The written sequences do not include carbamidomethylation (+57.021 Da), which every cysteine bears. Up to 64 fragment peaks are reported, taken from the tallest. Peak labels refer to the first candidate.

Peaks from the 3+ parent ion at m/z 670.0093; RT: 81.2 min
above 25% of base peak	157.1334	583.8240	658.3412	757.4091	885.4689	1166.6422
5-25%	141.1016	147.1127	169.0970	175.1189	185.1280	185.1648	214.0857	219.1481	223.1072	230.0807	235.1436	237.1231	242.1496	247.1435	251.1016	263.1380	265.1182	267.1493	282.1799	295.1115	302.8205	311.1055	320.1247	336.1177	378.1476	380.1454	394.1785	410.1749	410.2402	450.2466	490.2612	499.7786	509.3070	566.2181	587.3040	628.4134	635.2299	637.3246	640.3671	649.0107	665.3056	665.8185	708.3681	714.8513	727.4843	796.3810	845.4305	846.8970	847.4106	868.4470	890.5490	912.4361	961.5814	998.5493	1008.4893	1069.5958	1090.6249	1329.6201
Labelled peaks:
m/z 175.1189: y1 +R
m/z 450.2466: y3 +FQ
m/z 587.3040: y4 +H
m/z 658.3412: y5 +A
m/z 757.4091: y6 +V
m/z 885.4689: y7 +Q
m/z 998.5493: y8 +L
m/z 499.7786: y8++
m/z 1069.5958: y9 +A
m/z 1166.6422: y10 +P
m/z 583.8240: y10++
m/z 640.3671: y11++ +I
m/z 320.1247: b3 +GDF
m/z 868.4470: y7-NH3
m/z 141.1016: int. PA-CO
m/z 157.1334: int. AL-CO
m/z 169.0970: int. PA
m/z 185.1280: int. AL
m/z 219.1481: int. FV-CO
m/z 242.1496: int. LQ
m/z 247.1435: int. FV
m/z 282.1799: int. IPA
m/z 311.1055: int. FM(diox)
m/z 410.1749: int. M(diox)FV
m/z 410.2402: int. PALQ
m/z 509.3070: int. PALQV
ID: GDFM(diox)FVIPALQVAHFQR
Reliability: 85%
Competing matches: something else, 15%
Modified residues: dioxidation on M4; Chemical formula: C93H138N24O24S; Monoisotopic mass: 2007.0037 Da; Mass error: +1.2 ppm; Intensity explained: 60%; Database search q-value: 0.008; Measured neutral mass: 2007.006 Da; Order taken from the database: G1-F3, M4-V6, F15-Q16

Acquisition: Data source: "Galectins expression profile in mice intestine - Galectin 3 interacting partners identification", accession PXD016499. Organism: Mus musculus. Proteins were subjected to digestion with trypsin. These are HCD spectra.